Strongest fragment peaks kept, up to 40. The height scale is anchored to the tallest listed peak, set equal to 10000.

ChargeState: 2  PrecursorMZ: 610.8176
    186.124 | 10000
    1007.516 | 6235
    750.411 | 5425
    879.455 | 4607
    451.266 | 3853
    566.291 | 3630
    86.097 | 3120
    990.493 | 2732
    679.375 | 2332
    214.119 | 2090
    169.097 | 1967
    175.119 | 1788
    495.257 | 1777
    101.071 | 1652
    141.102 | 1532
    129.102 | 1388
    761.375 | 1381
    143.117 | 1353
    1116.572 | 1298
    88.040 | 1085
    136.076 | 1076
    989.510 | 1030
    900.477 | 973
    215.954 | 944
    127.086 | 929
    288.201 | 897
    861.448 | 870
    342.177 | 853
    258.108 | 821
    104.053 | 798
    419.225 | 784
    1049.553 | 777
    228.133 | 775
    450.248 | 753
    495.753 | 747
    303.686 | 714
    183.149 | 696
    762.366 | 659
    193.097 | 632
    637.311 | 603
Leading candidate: NVQEAIDYLR
Chance of being right: 99%
Modifications: none
Elemental formula: C53H85N15O18
Calculated mass: 1219.6197 Da
Precursor mass error: +0.8 ppm
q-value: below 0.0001
From protein: PDZ domain-containing protein (IGS65_005330, A0AAX1K0X9)
Residues: 335-344
Species: Streptococcus mutans
Observed mass: 1219.621 Da
Residues the ladder does not order: N1-V2
Identified fragments:
86.10  immonium L/I
88.04  immonium D
101.07  immonium Q
136.08  immonium Y
175.12  y1
186.12  a2
214.12  b2
228.13  int(VQ)
258.11  int(QE)
288.20  y2
342.18  b3
451.27  y3
495.26  y8-18^2
495.75  y8-17^2
566.29  y4
679.38  y5
750.41  y6
861.45  y7-18
879.46  y7
989.51  y8-18
990.49  y8-17
1007.52  y8

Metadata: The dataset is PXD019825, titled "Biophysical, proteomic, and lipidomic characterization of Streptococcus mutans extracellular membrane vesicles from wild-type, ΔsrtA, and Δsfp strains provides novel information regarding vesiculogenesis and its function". The sample material stems from Streptococcus mutans serotype C. The sample: material: cytoplasmic membrane; medium: Terleckyj defined medium; genotype: wild type. Proteins were cut into peptides with trypsin. MS/MS acquired on Q Exactive HF.